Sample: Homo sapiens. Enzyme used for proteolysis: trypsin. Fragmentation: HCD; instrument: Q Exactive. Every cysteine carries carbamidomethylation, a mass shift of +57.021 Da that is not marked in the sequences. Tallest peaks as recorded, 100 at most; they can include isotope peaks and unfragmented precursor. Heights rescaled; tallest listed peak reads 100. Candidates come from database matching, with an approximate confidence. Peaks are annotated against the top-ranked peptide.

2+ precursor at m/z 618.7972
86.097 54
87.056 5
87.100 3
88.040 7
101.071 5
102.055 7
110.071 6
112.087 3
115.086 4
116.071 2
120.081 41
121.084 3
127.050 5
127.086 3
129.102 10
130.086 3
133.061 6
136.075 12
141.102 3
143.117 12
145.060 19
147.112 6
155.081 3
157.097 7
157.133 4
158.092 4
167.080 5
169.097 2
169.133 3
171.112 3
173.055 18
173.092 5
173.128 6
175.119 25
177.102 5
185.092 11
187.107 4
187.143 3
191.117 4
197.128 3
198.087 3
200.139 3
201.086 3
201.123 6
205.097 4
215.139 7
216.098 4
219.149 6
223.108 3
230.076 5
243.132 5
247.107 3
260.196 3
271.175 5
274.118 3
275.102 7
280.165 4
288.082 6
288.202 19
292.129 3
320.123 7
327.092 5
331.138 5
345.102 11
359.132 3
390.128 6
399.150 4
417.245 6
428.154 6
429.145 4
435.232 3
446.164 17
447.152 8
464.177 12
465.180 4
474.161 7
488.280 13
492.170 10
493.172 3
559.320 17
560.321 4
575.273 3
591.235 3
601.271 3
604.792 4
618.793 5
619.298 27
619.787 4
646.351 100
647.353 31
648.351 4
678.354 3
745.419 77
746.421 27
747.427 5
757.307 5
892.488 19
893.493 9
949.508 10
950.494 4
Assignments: {"175.119": "y1 +R", "288.202": "y2 +L", "417.245": "y3 +E", "488.280": "y4 +A", "559.320": "y5 +A", "646.351": "y6 +S", "745.419": "y7 +V", "892.488": "y8 +F", "949.508": "y9 +G", "173.055": "b2 +DG", "288.082": "b3 +N[+0.9840]", "345.102": "b4 +G", "492.170": "b5 +F", "591.235": "b6 +V", "158.092": "y1-17", "271.175": "y2-17", "327.092": "b4-18", "474.161": "b5-18", "88.040": "a1", "145.060": "a2", "464.177": "a5", "618.793": "precursor^2+", "169.097": "int(VS-18)", "173.092": "int(AE-28)", "177.102": "int(GF-28)", "187.107": "int(VS)", "201.086": "int(AE)", "205.097": "int(GF)", "215.139": "int(EL-28)", "230.076": "int(GN[+0.9840]G)", "243.132": "int(EL)", "320.123": "int(N[+0.9840]GF)", "86.097": "immonium L/I", "102.055": "immonium E", "112.087": "immonium R-17", "120.081": "immonium F", "87.100": "immonium L/I isotope", "121.084": "immonium F isotope", "465.180": "a5 isotope", "493.172": "b5 isotope", "560.321": "y5 isotope", "647.353": "y6 isotope", "648.351": "y6 2nd isotope", "746.421": "y7 isotope", "747.427": "y7 2nd isotope", "893.493": "y8 isotope"}
Matches:
  DGN[+0.9840]GFVSAAELR 99%
Modified residues: deamidation on N3 | Chemical formula: C52H81N15O20 | Precursor mass error: +1.3 ppm | Share of listed intensity explained: 69% | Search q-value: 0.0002 | Protein match: Calmodulin-like protein 3 (CALML3, P27482) | Location: 96-107 | Organism: Homo sapiens